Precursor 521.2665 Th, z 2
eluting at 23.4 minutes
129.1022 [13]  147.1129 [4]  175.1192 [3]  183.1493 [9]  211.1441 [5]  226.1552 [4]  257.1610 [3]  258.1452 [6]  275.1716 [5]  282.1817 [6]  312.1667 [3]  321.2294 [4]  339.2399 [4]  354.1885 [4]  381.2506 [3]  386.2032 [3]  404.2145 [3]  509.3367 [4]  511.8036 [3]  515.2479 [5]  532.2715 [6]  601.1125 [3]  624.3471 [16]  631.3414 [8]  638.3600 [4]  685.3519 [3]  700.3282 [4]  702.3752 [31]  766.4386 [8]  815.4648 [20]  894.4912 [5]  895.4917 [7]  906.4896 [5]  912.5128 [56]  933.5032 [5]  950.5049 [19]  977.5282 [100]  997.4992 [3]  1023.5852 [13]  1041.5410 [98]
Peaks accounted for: 175.1192 y1, 312.1667 y3-NH3, 354.1885 b3-CH4SO, 515.2479 b4, 624.3471 y6, 894.4912 y8
Possible sequences:
1. M(ox)NRPPTPGR | 90%
Precursor mass error: -0.1 ppm; Share of listed intensity explained: 7%; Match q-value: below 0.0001; Precursor neutral mass: 1040.518 Da; Residues whose order the peaks leave open: N2-R3, P5-G8
Probably mixed in: KPIAVQEQK/2 at m/z 520.81, with 147.1129 y1, 226.1552 b2, 275.1716 y2, 339.2399 b3, 404.2145 y3, 532.2715 y4, 631.3414 y5, 702.3752 y6, 815.4648 y7, 912.5128 y8

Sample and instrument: Conditions of this sample: organism: Cuerna striata; material: spermatostyles (pooled from several males); extract: SDS-PAGE gel slice, in-gel tryptic digest; fraction: gel slice 2. The peptides result from digestion with trypsin. Acquisition instrument: Orbitrap Fusion Lumos.